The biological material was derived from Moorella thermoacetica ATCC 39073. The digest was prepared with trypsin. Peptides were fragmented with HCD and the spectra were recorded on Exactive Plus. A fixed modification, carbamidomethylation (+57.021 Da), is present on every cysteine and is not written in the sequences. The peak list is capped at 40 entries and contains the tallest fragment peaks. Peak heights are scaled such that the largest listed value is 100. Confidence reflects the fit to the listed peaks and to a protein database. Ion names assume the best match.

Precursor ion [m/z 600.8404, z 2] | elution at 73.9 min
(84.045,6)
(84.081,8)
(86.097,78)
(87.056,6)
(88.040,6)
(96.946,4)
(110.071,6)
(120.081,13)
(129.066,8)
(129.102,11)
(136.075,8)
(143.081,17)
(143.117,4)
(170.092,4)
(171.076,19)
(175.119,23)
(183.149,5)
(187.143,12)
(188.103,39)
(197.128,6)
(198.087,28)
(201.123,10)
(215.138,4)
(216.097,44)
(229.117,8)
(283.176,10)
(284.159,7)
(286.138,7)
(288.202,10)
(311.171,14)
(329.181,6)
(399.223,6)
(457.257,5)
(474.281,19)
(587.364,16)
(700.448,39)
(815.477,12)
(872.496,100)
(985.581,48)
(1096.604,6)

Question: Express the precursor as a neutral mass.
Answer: Applying (m/z − 1.00728) × 2 yields 1199.666 Da.

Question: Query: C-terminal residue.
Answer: R, arginine.

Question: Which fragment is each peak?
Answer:
immonium L/I 86.10
a(1) 87.06
immonium D 88.04
y(1) 175.12
int(TI-CO) 187.14
a(2) 188.10
int(TI-H2O) 197.13
b(2)-H2O 198.09
int(DL-CO) 201.12
int(TI) 215.14
b(2) 216.10
int(DL) 229.12
int(IGD) 286.14
y(2) 288.20
b(3)-H2O 311.17
b(3) 329.18
int(IGDL) 399.22
y(3)-NH3 457.26
y(3) 474.28
y(4) 587.36
y(5) 700.45
y(6) 815.48
y(7) 872.50
y(8) 985.58

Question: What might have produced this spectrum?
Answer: NTIGDLLWLR, very strong

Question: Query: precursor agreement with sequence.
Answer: m/z calculated: 600.8404. Resulting error: 0.0 ppm.